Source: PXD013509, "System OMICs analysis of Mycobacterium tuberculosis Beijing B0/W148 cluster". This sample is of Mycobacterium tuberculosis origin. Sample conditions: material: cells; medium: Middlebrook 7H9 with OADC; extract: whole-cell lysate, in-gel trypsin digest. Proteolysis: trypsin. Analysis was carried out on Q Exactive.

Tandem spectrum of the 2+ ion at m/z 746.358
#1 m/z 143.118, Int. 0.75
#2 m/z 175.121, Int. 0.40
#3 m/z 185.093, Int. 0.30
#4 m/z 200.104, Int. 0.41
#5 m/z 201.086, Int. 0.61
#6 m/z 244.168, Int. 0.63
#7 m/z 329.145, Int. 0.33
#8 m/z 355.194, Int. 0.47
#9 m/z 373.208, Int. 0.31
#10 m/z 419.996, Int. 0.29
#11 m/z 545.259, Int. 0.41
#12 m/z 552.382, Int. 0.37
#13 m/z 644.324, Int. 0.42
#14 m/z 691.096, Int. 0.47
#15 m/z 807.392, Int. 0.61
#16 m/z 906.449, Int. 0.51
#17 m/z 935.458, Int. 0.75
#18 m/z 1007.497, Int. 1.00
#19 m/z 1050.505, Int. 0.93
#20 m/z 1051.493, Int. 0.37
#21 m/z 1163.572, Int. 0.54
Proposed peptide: GAAELDGATATDMLR
Certainty: fairly high
Mods: none
Chemical formula: C60H102N18O24S
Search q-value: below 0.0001
Protein: Adenosine 5'-phosphosulfate reductase (cysH, P9WIK3)
Species: Mycobacterium tuberculosis
Observed mass: 1490.701 Da
Stretches of unproven order: G1-A3, G7-A8, T9-L14
Matched peaks: y10+ at 1050.505, y9+ at 935.458, y7+ at 807.392, y11+ at 1163.572, b3+ at 200.104, y1+ at 175.121, b4+ at 329.145